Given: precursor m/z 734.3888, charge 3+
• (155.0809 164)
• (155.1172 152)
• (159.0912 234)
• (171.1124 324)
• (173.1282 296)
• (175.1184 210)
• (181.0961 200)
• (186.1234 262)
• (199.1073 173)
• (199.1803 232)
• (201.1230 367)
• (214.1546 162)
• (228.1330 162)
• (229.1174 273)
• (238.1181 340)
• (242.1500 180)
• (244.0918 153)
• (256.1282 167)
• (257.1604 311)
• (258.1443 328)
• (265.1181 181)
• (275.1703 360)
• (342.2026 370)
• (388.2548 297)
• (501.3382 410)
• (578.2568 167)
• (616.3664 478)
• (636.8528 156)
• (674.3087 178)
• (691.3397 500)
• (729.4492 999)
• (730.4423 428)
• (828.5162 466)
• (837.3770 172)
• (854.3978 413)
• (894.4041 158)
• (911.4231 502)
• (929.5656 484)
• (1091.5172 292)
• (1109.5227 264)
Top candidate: (+57.02)-KYDNLYGPTYTVLDLLQK [toss-up] / K(+57.02)YDNLYGPTYTVLDLLQK [long shot] / KYD(+57.02)NLYGPTYTVLDLLQK [long shot]
Protein's organism: Phaeodactylum tricornutum
Labelled peaks (top candidate):
• (155.0809 164) (int(GP))
• (155.1172 152) (n/a)
• (159.0912 234) (n/a)
• (171.1124 324) (int(PT-CO))
• (173.1282 296) (int(TV-CO))
• (175.1184 210) (n/a)
• (181.0961 200) (int(PT-H2O))
• (186.1234 262) (b1)
• (199.1073 173) (int(PT))
• (199.1803 232) (n/a)
• (201.1230 367) (int(TV))
• (214.1546 162) (int(LQ-CO))
• (228.1330 162) (int(NL))
• (229.1174 273) (int(LD))
• (238.1181 340) (int(GPT-H2O))
• (242.1500 180) (int(LQ))
• (244.0918 153) (n/a)
• (256.1282 167) (int(GPT))
• (257.1604 311) (y2-H2O)
• (258.1443 328) (y2-NH3)
• (265.1181 181) (int(TY))
• (275.1703 360) (y2)
• (342.2026 370) (int(LDL))
• (388.2548 297) (y3)
• (501.3382 410) (y4)
• (578.2568 167) (b4)
• (616.3664 478) (y5)
• (636.8528 156) (n/a)
• (674.3087 178) (b5-NH3)
• (691.3397 500) (b5)
• (729.4492 999) (y6)
• (730.4423 428) (n/a)
• (828.5162 466) (y7)
• (837.3770 172) (b6-NH3)
• (854.3978 413) (b6)
• (894.4041 158) (b7-NH3)
• (911.4231 502) (b7)
• (929.5656 484) (y8)
• (1091.5172 292) (b9-H2O)
• (1109.5227 264) (b9)

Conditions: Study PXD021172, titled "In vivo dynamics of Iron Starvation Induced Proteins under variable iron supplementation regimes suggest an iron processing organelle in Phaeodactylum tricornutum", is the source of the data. The sample originates from Phaeodactylum tricornutum. Proteolysis: trypsin. MS/MS acquired on Q Exactive Plus.